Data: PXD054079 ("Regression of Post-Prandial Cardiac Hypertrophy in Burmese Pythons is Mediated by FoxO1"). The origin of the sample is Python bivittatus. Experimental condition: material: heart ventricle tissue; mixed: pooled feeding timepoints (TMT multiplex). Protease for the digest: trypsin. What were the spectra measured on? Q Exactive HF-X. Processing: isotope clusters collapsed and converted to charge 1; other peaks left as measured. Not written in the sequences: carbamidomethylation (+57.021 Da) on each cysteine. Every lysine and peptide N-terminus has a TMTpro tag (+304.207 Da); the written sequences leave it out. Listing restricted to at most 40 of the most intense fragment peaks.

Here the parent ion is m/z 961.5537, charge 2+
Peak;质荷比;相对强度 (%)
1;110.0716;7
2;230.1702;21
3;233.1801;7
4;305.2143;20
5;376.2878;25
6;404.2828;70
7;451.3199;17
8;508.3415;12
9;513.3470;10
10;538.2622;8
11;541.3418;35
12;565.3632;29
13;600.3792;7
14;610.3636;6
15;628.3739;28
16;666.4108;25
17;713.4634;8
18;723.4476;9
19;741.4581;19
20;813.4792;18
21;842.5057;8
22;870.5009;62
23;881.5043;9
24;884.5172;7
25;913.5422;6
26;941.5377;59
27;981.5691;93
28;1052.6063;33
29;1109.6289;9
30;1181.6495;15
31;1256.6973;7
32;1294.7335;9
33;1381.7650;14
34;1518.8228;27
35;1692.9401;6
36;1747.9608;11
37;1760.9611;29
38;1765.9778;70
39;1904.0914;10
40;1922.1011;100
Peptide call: VHSLEAPAFTGGK
ID confidence: 0.99
Competing matches: none
PTMs: only the fixed ones
Chemical formula: C75[13C]14H142N18[15N]4O24
Calculated monoisotopic mass: 1921.0918 Da
Mass error: +0.5 ppm
Matched intensity: 82%
Bond coverage: 12 of 12
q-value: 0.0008
Protein: Synaptopodin-2 (SYNPO2, A0A9F2R280)
Residues: 175-187
Observed mass: 1921.093 Da
Residues whose order the peaks leave open: none
Fragment ions:
immonium H 110.0716
whole tag 305.2143
a1 376.2878
b1 404.2828
y1 451.3199
y2 508.3415
a2 513.3470
b2 541.3418
y3 565.3632
a3 600.3792
b3-18 610.3636
b3 628.3739
y4 666.4108
a4 713.4634
b4-18 723.4476
b4 741.4581
y5 813.4792
a5 842.5057
b5 870.5009
y6 884.5172
a6 913.5422
b6 941.5377
y7 981.5691
y8 1052.6063
b8 1109.6289
y9 1181.6495
b9 1256.6973
y10 1294.7335
y11 1381.7650
y12 1518.8228
parent 1922.1011